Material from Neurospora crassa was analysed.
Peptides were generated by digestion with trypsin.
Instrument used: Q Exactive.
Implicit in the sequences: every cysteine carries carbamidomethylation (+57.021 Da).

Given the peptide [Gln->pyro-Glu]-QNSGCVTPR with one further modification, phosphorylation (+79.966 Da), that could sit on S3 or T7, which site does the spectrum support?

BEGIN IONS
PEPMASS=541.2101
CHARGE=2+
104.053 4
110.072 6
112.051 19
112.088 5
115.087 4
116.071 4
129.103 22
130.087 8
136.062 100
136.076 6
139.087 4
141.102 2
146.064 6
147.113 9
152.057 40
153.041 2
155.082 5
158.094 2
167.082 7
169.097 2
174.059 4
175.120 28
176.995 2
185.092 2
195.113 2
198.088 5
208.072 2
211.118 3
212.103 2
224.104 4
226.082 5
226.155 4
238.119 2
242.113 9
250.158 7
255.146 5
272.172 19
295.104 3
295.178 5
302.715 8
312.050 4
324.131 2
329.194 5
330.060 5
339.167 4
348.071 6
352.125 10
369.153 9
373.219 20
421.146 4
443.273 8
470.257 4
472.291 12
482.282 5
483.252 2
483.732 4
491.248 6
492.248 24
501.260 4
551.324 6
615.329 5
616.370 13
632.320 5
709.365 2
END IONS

The peptide is [Gln->pyro-Glu]-QNS[Phospho]GCVTPR, with the modification on S3. S3, not T7, is consistent with y3 at 373.219, y4 at 472.291 and y5 at 632.320.

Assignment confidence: confident
Explained peaks: 112.088 -> Imm-R-NH3; 158.094 -> y1-NH3; 175.120 -> y1; 198.088 -> a2; 208.072 -> b2-H2O; 226.082 -> b2; 255.146 -> y2-NH3; 272.172 -> y2; 295.104 -> b3-H3PO4; 352.125 -> b4-H3PO4; 373.219 -> y3; 472.291 -> y4; 632.320 -> y5